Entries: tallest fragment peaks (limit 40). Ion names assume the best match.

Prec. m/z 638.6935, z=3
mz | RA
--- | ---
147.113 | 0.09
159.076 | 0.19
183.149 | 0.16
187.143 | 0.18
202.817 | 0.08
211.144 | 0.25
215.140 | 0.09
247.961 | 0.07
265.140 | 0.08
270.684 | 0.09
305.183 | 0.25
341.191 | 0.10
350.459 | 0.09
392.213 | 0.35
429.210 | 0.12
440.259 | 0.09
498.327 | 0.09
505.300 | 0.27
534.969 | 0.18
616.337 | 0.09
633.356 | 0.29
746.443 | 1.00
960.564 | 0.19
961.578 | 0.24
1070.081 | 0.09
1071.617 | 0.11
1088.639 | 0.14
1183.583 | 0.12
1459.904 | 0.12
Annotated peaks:
ion	m/z
y1 +K	147.113
y3 +SA	305.183
y4 +S	392.213
y5 +I	505.300
y6 +Q	633.356
y7 +L	746.443
y9 +TL	960.564
y10 +Q	1088.639
b2 +SA	159.076
b5 +NGV	429.210
y6-NH3	616.337
y10-NH3	1071.617
int(TL-CO)	187.143
int(TL)	215.140
Peptide candidates:
1. SANGVLNGLQTLLQISSAK: 99%
Elemental formula: C82H144N24O28 | Error: +0.3 ppm | Explained intensity: 65% | Backbone bonds with an ion: 10 of 18 | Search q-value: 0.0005

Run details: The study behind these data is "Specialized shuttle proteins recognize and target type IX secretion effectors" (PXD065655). Species of origin: Flavobacterium johnsoniae. Sample details: strain: CJ1827 (streptomycin-resistant derivative of ATCC 17061); material: cell lysate; medium: Casitone Yeast Extract (CYE); extract: anti-GFP co-immunoprecipitation after DSSO cross-linking. Proteolysis: trypsin. Analysis was carried out on Q Exactive Plus. Fragment peaks have been charge-reduced to 1+ wherever their charge could be determined.